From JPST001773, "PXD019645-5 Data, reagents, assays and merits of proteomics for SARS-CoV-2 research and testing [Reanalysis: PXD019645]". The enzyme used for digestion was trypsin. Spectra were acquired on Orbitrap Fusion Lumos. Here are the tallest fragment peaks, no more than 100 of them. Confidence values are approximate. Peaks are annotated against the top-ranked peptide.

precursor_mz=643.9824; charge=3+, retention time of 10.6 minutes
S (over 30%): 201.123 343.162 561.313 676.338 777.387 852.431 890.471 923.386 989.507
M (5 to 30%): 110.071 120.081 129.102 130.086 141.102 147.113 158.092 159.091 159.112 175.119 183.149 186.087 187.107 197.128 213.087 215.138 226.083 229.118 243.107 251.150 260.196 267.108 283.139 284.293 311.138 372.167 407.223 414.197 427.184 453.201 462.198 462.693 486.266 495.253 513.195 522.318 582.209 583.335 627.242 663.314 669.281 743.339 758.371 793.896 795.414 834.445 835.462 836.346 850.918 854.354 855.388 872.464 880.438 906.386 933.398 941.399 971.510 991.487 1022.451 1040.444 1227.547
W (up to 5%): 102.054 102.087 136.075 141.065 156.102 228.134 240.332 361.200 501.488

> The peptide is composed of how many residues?
It contains 17 residues.

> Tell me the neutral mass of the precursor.
1928.925 Da; that is (m/z − 1.00728) times 3.

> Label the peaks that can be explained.
175.119 = y1 +R, 361.200 = y2 +W, 561.313 = y4 +SL, 676.338 = y5 +D, 777.387 = y6 +T, 890.471 = y7 +L, 187.107 = b2 +SV, 669.281 = b6, 854.354 = b8 +GQ, 941.399 = b9 +S, 158.092 = y1-NH3, 872.464 = y7-H2O, 486.266 = y8-H2O^2+, 836.346 = b8-H2O, 923.386 = b9-H2O, 462.198 = b9-H2O^2+, 462.693 = b9-NH3^2+, 1022.451 = b10-H2O, 159.112 = a2, 186.087 = GQ internal, 197.128 = LT-H2O internal, 201.123 = SL internal, 215.138 = LT internal, 229.118 = VE internal, 267.108 = EH internal, 102.054 = imm. E, 110.071 = imm. H, 159.091 = imm. W

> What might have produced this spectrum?
SVEHTDGQSVLTDSLWR
Confidence in the match: high, 99%

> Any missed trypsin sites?
None were missed.

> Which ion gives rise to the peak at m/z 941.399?
m/z 941.399, ion b9, the first 9 residues (SVEHTDGQS), charge 1+.

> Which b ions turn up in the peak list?
b2, b6, b8 and b9.